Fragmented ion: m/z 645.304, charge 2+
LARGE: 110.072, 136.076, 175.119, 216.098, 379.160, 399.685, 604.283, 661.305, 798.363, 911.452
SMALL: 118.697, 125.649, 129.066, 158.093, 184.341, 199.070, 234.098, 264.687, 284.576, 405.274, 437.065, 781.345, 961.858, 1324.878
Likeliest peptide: TNYIHGWQDR
Confidence: confident, 99%
Alternatives: n/a
Modified residues: none | Formula: C57H80N18O17 | Theoretical neutral mass: 1288.5949 Da | Explained intensity: 88% | Backbone bonds with an ion: 6 of 9 | Protein match: Ceramide transfer protein (CERT1, Q9Y5P4) | Protein positions: 34-43 | Precursor neutral mass: 1288.593 Da
Labelled peaks: [(110.072, "immonium H"), (136.076, "immonium Y"), (158.093, "y1-NH3+"), (175.119, "y1+"), (199.070, "b2-NH3+"), (216.098, "b2+"), (379.160, "b3+"), (399.685, "y6++"), (604.283, "y4+"), (661.305, "y5+"), (798.363, "y6+"), (911.452, "y7+")]

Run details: Sample species: Homo sapiens. Fragmented using HCD.